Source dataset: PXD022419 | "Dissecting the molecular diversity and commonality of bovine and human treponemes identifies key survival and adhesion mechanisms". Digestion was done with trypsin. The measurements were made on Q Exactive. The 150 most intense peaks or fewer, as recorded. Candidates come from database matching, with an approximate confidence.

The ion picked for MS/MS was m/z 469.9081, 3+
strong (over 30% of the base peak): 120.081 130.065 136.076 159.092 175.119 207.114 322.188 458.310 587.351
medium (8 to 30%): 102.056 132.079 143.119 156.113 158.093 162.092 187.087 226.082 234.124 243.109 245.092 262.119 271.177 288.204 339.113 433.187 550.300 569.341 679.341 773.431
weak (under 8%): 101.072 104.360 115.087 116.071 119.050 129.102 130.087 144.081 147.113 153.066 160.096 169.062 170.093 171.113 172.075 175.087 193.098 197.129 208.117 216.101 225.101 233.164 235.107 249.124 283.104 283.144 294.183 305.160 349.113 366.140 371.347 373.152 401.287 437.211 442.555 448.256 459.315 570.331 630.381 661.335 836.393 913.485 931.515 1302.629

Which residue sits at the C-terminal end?
Arginine [R].

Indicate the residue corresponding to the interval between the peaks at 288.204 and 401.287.
The step is 113.083; leucine or isoleucine (L/I) has residue mass 113.084 and matches it.

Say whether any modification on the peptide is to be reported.
No.

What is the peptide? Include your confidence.
SFNQGTWEGIIR
Estimated confidence: 0.99

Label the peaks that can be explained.
Imm-Q 101.072 | Imm-E 102.056 | Imm-F 120.081 | int GI-28 143.119 | y1-17 158.093 | Imm-W 159.092 | Imm-W iso1 160.096 | int GI 171.113 | y1 175.119 | a2 207.114 | a2 iso1 208.117 | int FN-28 234.124 | b2 235.107 | int NQ 243.109 | int FN 262.119 | y2-17 271.177 | y2 288.204 | y5^2 294.183 | int WEG 373.152 | y3 401.287 | y4 458.310 | y4 iso1 459.315 | y5-18 569.341 | y5-17 570.331 | y5 587.351 | y6 773.431 | y8-18 913.485 | y8 931.515